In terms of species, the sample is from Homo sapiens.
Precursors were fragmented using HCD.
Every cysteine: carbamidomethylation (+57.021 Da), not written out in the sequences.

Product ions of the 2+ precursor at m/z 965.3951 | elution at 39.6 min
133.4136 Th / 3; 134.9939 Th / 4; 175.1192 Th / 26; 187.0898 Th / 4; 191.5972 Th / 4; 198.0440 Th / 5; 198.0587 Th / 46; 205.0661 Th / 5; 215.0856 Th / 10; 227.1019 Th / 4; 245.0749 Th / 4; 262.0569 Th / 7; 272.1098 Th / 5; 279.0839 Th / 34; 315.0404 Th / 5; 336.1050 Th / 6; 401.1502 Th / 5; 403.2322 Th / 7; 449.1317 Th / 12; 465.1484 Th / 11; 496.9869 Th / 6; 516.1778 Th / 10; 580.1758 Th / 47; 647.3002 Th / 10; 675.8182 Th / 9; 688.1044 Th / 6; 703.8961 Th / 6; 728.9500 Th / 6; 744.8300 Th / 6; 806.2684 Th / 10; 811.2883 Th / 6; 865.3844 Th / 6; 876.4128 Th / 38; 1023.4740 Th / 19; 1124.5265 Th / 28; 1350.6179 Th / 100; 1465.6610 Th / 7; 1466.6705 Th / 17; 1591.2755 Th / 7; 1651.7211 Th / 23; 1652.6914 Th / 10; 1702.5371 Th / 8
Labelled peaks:
175.1192 → y1 +R
403.2322 → y3 +ID
647.3002 → y5 +ED
876.4128 → y7 +TQ
1023.4740 → y8 +F
1124.5265 → y9 +T
1350.6179 → y11 +PE
675.8182 → y11(2+)
1465.6610 → y12 +D
1651.7211 → y14 +GE
279.0839 → b2 +MM[Oxidation]
336.1050 → b3 +G
465.1484 → b4 +E
580.1758 → b5 +D
806.2684 → b7 +PE
215.0856 → b2-CH4SO
401.1502 → b4-CH4SO
516.1778 → b5-CH4SO
205.0661 → int M[Oxidation]G
227.1019 → int PE
449.1317 → int M[Oxidation]GED
Top hit: MM[Oxidation]GEDPETFTQEDIDR, probability 65% / M[Oxidation]MGEDPETFTQEDIDR, probability 35%
Positional isomers that this scan does not fully resolve.
Protein match: Small ribosomal subunit protein uS9m (MRPS9, P82933)
Position in protein: 91-106
Species: Homo sapiens
Precursor neutral mass: 1928.776 Da